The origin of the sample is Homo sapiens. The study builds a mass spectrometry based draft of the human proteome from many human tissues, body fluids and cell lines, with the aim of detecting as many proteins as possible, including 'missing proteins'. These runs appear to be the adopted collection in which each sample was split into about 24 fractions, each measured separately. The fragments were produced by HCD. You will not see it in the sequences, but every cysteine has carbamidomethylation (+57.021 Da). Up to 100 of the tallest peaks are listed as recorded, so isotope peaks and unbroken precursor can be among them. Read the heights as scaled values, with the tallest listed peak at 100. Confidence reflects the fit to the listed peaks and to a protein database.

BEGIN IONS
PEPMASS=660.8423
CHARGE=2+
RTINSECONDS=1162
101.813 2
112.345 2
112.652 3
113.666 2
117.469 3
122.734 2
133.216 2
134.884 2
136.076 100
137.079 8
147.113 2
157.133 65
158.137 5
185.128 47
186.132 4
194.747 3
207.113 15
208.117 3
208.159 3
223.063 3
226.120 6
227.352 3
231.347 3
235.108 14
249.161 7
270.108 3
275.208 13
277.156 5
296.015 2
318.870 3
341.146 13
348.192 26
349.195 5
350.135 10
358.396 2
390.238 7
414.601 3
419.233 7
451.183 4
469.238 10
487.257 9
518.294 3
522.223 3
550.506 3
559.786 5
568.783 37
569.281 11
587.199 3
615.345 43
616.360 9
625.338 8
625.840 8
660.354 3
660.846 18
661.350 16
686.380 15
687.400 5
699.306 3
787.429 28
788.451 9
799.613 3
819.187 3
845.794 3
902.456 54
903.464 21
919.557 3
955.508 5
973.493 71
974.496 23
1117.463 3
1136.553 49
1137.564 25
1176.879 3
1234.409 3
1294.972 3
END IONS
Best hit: ALYADTAPQDKK 99%
Modified residues: none
Chemical formula: C58H93N15O20
Precursor error: -1.6 ppm
Bonds covered: 10 of 11
Residues the ladder does not order: A1-L2
Peaks accounted for:
136.076 imm. Y
973.493 y9
157.133 a2
902.456 y8
1136.553 y10
185.128 b2
615.345 y5
568.783 y10++
787.429 y7
348.192 b3
1137.564 y10 isotope
974.496 y9 isotope
903.464 y8 isotope
660.846 precursor++
661.350 precursor++ isotope
686.380 y6
207.113 int YA-CO
235.108 int YA
275.208 y2
341.146 int PQD
569.281 y10++ isotope
350.135 int YAD
469.238 int PQDK
487.257 y9++
137.079 imm. Y isotope
419.233 b4
390.238 y3
249.161 int LY-CO
226.120 int PQ
349.195 b3 isotope
158.137 a2 isotope
277.156 int LY
186.132 b2 isotope
451.183 int YADT
208.117 int YA-CO isotope
518.294 y4
147.113 y1